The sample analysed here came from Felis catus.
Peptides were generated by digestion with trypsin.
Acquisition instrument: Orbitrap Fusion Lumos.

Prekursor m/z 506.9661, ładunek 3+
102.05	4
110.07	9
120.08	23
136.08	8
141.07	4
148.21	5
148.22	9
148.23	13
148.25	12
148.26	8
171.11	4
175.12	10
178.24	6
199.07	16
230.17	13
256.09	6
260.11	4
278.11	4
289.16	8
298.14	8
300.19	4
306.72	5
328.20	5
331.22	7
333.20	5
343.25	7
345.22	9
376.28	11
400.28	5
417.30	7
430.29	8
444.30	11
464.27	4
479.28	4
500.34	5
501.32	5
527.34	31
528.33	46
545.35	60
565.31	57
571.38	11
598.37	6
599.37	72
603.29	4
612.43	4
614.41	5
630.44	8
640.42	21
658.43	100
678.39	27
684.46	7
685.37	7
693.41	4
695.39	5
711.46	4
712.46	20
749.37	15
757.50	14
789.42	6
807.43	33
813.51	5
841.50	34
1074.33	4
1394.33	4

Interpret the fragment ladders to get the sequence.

The uncharged mass of the precursor at m/z 506.9661 (3+) is 1517.876 Da.

Beginning at water plus a proton (19.018), read the y ions from the C-terminus:
y1 175.12: +156.10 = R
y3 345.22: +170.10 = possibly A + V, or G + L/I (order not shown)
y5 565.31: +220.09 = possibly G + Y (order not shown)
y6 678.39: +113.08 = L/I
y7 807.43: +129.04 = E
How far from the last y ion to MH+? 711.45 = an unresolved gap

The b ladder begins at 1.007 (a proton) and is read from the N-terminus:
b1 343.25: +342.24 = L/I with the terminal +229.16
b2 400.28: +57.03 = G
b3 528.33: +128.05 = Q
b4 599.37: +71.04 = A
b5 712.46: +113.09 = L/I
b6 841.50: +129.04 = E

That gives (tmt)-LGQALEL[gap 220.09][gap 170.10]R; these steps do not settle the rest. I and L are not distinguished.

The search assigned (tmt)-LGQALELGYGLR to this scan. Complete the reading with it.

220.09 = GY (calculated 220.085)
170.10 = GL (calculated 170.106)
Calculated mass 1517.877 Da; observed 1517.876 Da.

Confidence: 99%
Fragment matches:
175.12: y1 +R
345.22: y3 +GL
565.31: y5 +GY
678.39: y6 +L
807.43: y7 +E
343.25: b1 +(tmt)-L
400.28: b2 +G
528.33: b3 +Q
599.37: b4 +A
712.46: b5 +L
841.50: b6 +E
328.20: y3-NH3
789.42: y7-H2O
500.34: a3
571.38: a4
684.46: a5
813.51: a6
278.11: internal GYG
102.05: imm(E)
136.08: imm(Y)
230.17: tag ion